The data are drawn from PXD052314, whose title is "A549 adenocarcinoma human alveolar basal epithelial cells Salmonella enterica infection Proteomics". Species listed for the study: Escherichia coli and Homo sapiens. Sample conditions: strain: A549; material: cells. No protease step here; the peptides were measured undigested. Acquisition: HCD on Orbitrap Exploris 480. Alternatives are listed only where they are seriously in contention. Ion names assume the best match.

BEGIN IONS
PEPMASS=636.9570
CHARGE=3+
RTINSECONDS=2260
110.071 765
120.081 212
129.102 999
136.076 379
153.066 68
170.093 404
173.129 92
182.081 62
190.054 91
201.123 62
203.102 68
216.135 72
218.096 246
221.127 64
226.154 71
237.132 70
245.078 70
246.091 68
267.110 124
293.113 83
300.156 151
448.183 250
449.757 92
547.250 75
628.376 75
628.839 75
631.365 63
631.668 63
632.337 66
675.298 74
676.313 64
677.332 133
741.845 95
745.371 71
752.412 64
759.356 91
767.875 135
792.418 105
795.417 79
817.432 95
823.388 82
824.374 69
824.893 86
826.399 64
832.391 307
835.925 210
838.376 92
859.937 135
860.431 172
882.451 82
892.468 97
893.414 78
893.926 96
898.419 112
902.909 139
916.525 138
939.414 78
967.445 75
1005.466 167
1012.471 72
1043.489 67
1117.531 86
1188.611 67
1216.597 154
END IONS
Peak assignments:
* 182.08 = y(1) +Y
* 448.18 = y(3) +HE
* 547.25 = y(4) +V
* 675.30 = y(5) +Q
* 838.38 = y(6) +Y
* 939.41 = y(7) +T
* 767.88 = y(12)^2
* 832.39 = y(13)^2 +E
* 246.09 = b(2) +NM
* 293.11 = y(2)-H2O
* 759.36 = y(12)-NH3^2
* 823.39 = b(7)-H2O
* 824.37 = b(7)-NH3
* 218.10 = a(2)
* 110.07 = immonium H
* 136.08 = immonium Y
Leading candidate: NMENRPVETYQVHEY
Certainty: 0.99
Modified residues: none; Formula: C82H121N23O28S; Monoisotopic mass: 1907.8472 Da; Mass error: +1.0 ppm; Bond coverage: 8 of 14; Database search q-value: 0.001; Taxon: Homo sapiens